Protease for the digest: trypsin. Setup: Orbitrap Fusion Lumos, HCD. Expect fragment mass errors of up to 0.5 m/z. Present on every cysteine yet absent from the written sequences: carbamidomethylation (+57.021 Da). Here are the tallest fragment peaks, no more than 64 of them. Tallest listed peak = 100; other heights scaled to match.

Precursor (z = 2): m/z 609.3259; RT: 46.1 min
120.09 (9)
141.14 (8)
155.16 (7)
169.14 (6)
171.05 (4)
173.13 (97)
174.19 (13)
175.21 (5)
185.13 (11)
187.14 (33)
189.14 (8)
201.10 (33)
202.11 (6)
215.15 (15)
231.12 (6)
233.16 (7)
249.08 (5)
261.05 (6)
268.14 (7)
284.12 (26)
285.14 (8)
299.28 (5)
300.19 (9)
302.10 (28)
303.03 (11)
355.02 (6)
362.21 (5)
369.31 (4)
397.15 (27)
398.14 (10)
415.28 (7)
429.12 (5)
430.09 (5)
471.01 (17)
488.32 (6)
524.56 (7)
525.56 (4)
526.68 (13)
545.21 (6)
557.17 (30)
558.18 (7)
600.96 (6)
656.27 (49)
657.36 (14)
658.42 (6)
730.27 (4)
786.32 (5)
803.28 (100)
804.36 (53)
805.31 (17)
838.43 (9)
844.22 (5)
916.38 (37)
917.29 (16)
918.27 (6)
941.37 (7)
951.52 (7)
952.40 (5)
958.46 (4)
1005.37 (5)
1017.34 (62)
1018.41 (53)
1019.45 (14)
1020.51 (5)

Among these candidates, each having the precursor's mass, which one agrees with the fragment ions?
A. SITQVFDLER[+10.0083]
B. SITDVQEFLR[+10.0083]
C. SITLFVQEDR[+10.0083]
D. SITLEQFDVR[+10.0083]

Candidate C. Matching the b and y ions to the spectrum gives 6 for A, 5 for B, 12 for C and 8 for D.

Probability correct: 99%
Interpreted peaks:
185.13 y1
300.19 y2
429.12 y3
557.17 y4
656.27 y5
803.28 y6
916.38 y7
1017.34 y8
201.10 b2
302.10 b3
415.28 b4
786.32 y6-NH3
284.12 b3-H2O
397.15 b4-H2O
173.13 a2
120.09 immonium F
558.18 y4 iso1
657.36 y5 iso1
804.36 y6 iso1
917.29 y7 iso1